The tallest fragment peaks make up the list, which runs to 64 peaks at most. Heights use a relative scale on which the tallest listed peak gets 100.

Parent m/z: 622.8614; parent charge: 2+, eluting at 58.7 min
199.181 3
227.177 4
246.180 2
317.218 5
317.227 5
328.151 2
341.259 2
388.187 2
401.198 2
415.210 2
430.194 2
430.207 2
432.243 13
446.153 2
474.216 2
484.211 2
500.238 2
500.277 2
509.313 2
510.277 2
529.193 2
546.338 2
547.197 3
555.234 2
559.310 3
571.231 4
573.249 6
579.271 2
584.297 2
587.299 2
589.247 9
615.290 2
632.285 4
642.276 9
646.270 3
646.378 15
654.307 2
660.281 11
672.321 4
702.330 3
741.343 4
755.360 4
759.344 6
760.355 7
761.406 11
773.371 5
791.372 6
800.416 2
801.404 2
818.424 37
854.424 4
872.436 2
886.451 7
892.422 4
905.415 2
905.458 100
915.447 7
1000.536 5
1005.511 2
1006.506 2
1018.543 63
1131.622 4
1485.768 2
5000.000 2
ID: LLISGDTLDAVK
Confidence in the match: 50%
Competing matches: LLISGDTIDAVK 50%
Precursor neutral mass: 1243.708 Da
Assigned peaks under the best match:
y2: 246.180
y3: 317.218
y4: 432.243
y6: 646.378
y7: 761.406
y8: 818.424
y9: 905.458
y10: 1018.543
y11: 1131.622
b2: 227.177
y8-H2O: 800.416
y8-NH3: 801.404
y8-NH3^2: 401.198
y10-H2O: 1000.536
a2: 199.181

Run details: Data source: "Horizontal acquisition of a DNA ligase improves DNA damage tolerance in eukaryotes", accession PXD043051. The sample was sourced from Adineta vaga. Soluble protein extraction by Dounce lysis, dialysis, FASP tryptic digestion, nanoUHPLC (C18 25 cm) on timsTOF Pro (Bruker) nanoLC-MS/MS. The sample: material: whole animal soluble protein extract. Digestion enzyme: trypsin. Measurements were performed with timsTOF Pro as the instrument.